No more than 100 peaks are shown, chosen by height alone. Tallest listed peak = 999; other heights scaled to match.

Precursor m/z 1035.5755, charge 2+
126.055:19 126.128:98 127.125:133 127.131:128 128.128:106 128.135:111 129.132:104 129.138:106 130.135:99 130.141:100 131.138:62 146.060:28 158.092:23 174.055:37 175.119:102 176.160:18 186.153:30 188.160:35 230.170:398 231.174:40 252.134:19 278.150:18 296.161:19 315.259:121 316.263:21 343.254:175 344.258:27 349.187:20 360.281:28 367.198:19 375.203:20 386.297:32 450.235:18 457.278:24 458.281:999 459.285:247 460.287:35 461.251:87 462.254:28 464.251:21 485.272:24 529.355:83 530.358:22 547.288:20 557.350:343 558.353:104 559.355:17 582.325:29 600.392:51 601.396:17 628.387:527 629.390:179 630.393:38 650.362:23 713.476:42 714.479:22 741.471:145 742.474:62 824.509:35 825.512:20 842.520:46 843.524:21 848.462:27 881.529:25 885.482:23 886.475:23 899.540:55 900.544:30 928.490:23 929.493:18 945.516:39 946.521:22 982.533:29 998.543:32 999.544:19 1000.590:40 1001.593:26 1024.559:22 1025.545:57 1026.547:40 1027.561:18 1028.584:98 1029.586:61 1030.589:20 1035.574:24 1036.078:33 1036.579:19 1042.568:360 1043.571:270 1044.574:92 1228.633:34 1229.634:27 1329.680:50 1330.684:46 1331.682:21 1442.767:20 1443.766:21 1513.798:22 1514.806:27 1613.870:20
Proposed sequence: [TMT6plex]-LDVAITGEPPPTATW[Trp->Kynurenin]LR, 90%
Modified residues: a TMT 6/10/11-plex tag on the N-terminus and oxidation to kynurenine on W15 | Elemental formula: C91[13C]4H153N22[15N]O28 | Monoisotopic mass: 2069.1360 Da | Bond coverage: 12 of 16 | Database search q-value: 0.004 | From protein: Myosin-binding protein C, fast-type (Mybpc2, Q5XKE0) | Protein positions: 559-575 | Protein's organism: Mus musculus
Assigned peaks: 175.119 -> y1; 650.362 -> y5; 848.462 -> y7; 945.516 -> y8; 1042.568 -> y9; 1228.633 -> y11; 1329.680 -> y12; 1442.767 -> y13; 1513.798 -> y14; 343.254 -> b1; 458.281 -> b2; 557.350 -> b3; 628.387 -> b4; 741.471 -> b5; 842.520 -> b6; 899.540 -> b7; 1028.584 -> b8; 158.092 -> y1-17; 461.251 -> y3-17; 928.490 -> y8-17; 464.251 -> y8-18^2+; 1024.559 -> y9-18; 1025.545 -> y9-17; 824.509 -> b6-18; 881.529 -> b7-18; 315.259 -> a1; 529.355 -> a3; 600.392 -> a4; 713.476 -> a5; 1000.590 -> a8; 1035.574 -> parent^2+; 278.150 -> PPT-18 internal; 296.161 -> PPT internal; 367.198 -> PPTA internal; 230.170 -> intact tag; 126.128 -> reporter; 127.125 -> reporter; 127.131 -> reporter; 128.128 -> reporter; 128.135 -> reporter; 129.132 -> reporter; 129.138 -> reporter; 130.135 -> reporter; 130.141 -> reporter; 131.138 -> reporter; 231.174 -> intact tag isotope; 316.263 -> a1 isotope; 344.258 -> b1 isotope; 459.285 -> b2 isotope; 460.287 -> b2 2nd isotope; 462.254 -> y3-17 isotope; 530.358 -> a3 isotope; 558.353 -> b3 isotope; 559.355 -> b3 2nd isotope; 601.396 -> a4 isotope; 629.390 -> b4 isotope; 630.393 -> b4 2nd isotope; 714.479 -> a5 isotope; 742.474 -> b5 isotope; 825.512 -> b6-18 isotope; 843.524 -> b6 isotope; 900.544 -> b7 isotope; 929.493 -> y8-17 isotope; 946.521 -> y8 isotope; 1001.593 -> a8 isotope; 1026.547 -> y9-17 isotope; 1029.586 -> b8 isotope; 1030.589 -> b8 2nd isotope; 1036.078 -> parent^2+ isotope; 1036.579 -> parent^2+ 2nd isotope; 1043.571 -> y9 isotope; 1044.574 -> y9 2nd isotope; 1229.634 -> y11 isotope; 1330.684 -> y12 isotope; 1331.682 -> y12 2nd isotope; 1443.766 -> y13 isotope; 1514.806 -> y14 isotope

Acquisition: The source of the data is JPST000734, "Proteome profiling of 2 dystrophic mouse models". The sample is from Mus musculus. Sample conditions: strain: C57BL/6 background; material: tibialis anterior muscle; health: mixed: healthy and Duchenne muscular dystrophy models; time: 16 weeks of age; multiplexed genotypes: wild type, mdx, mdx52 (3 mice each); fraction: IEF fraction 35. Cleaved with trypsin. Spectra were recorded on Q Exactive using HCD fragmentation.